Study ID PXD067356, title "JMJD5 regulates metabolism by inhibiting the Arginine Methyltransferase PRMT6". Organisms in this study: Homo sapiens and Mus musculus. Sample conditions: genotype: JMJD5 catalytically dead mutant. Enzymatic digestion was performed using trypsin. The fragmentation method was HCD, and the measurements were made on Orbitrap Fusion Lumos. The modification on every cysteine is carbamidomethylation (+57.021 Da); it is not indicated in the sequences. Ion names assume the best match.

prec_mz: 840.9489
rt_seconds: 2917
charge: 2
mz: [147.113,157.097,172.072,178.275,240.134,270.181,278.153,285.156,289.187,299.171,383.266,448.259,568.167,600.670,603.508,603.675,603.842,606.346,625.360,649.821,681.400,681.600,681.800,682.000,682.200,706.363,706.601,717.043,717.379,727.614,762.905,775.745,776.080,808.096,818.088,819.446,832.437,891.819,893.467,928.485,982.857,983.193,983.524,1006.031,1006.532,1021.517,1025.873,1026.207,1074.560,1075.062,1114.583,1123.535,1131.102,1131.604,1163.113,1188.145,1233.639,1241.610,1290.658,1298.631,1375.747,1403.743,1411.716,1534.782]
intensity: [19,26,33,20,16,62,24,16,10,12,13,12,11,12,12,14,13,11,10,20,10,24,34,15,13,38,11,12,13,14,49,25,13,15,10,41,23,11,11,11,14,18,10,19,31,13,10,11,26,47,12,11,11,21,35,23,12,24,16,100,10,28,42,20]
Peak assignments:
147.11 → y1 +K
278.15 → y2 +M
448.26 → y4 +GL
893.47 → y8
1241.61 → y11 +GYQ
1298.63 → y12 +G
649.82 → y12²⁺
1411.72 → y13 +L
706.36 → y13²⁺
762.91 → y14²⁺ +L
157.10 → b1 +[Carbamyl]-I
270.18 → b2 +L
383.27 → b3 +L
1233.64 → b11
1290.66 → b12 +G
1403.74 → b13 +L
1534.78 → b14 +M
1375.75 → a13
832.44 → p-NH3²⁺
Top hit: [Carbamyl]-ILLGGYQSRAMGLMK
Confidence in the match: more likely than not, 75%
Alternatives: anything else (less likely, 25%)
Measured neutral mass: 1679.883 Da